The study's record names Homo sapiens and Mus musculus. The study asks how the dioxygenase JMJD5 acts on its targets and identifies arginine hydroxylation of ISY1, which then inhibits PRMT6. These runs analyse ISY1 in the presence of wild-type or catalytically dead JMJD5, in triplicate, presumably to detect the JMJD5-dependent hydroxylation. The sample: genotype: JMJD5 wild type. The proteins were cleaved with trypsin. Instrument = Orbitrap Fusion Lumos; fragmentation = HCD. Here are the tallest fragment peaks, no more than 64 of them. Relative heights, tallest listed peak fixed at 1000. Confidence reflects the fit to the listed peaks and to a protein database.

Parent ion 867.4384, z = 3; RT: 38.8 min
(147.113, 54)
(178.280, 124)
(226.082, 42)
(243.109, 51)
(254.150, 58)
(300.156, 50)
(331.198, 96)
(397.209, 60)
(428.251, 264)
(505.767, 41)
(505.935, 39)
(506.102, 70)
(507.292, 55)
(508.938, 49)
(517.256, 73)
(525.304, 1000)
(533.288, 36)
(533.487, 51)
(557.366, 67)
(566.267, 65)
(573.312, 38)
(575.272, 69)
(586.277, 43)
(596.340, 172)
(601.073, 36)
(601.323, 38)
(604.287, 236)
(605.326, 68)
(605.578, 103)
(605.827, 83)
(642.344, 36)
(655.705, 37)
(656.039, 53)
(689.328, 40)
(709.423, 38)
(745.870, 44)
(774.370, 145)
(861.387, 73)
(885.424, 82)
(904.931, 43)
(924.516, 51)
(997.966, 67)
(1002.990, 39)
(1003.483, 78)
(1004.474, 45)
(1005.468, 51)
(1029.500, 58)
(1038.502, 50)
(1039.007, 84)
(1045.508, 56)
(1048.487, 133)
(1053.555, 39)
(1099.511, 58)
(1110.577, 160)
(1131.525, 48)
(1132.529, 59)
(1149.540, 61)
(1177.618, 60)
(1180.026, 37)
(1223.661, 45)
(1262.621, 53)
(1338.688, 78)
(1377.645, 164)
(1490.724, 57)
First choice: SMRAASPPSYTLDLGESQLAPPPSK 0.99
Modified residues: none
Chemical formula: C113H182N30O38S
Calculated mass: 2599.2952 Da
Precursor mass error: -0.7 ppm
Explained intensity: 68%
Cleavages seen: 16 of 24
Precursor neutral mass: 2599.293 Da
Peak assignments: 147.113 is y1 | 254.150 is y5-H2O(2+) | 300.156 is internal LGE | 331.198 is y3 | 428.251 is y4 | 507.292 is y5-H2O | 517.256 is b5 | 525.304 is y5 | 566.267 is b11-H2O(2+) | 575.272 is b11(2+) | 586.277 is b6-H2O | 596.340 is y6 | 604.287 is b6 | 689.328 is b13(2+) | 709.423 is y7 | 745.870 is b14(2+) | 885.424 is b9 | 924.516 is y9 | 1002.990 is b19(2+) | 1003.483 is b19(2+) M+1 | 1029.500 is b20-H2O(2+) | 1038.502 is b20(2+) | 1039.007 is b20(2+) M+1 | 1048.487 is b10 | 1053.555 is y10 | 1110.577 is y11 | 1131.525 is b11-H2O | 1132.529 is b11-H2O M+1 | 1149.540 is b11 | 1223.661 is y12 | 1262.621 is b12 | 1338.688 is y13 | 1377.645 is b13 | 1490.724 is b14